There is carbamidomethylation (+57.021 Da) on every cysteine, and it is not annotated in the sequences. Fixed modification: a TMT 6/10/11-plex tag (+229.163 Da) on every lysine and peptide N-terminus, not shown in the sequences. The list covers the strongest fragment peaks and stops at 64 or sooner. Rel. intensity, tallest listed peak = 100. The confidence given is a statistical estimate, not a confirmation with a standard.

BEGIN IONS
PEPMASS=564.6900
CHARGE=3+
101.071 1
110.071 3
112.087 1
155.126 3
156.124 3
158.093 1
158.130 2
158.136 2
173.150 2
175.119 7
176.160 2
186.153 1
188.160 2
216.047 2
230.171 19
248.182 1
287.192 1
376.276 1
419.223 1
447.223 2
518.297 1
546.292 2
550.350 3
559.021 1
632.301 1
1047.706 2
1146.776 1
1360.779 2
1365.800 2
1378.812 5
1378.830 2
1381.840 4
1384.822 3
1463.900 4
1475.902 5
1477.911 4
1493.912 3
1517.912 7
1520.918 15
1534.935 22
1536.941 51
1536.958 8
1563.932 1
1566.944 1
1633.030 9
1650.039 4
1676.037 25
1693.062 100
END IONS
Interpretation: GCVVGTKKR
Confidence in the match: 0.90
Modifications: only the fixed ones; Cleavages seen: 5 of 8; Source protein: Large ribosomal subunit protein uL3 (RPL3, P39023); Residues: 335-343; Taxon: Homo sapiens; Order not shown by the fragments: G5-K8
Fragment ions: R-NH3 immonium at 112.087 | y1-NH3 at 158.093 | y1 at 175.119 | tag ion at 230.171 | b1 at 287.192 | b2 at 447.223 | a3 at 518.297 | b3 at 546.292 | precursor-NH3 3+ at 559.021 | y5 at 1047.706 | y6 at 1146.776

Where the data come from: The analysed material came from Homo sapiens. enzyme=trypsin. The experiment used Q Exactive HF-X as its mass spectrometer. Fragments with a clear isotope pattern were recalculated as singly charged ions.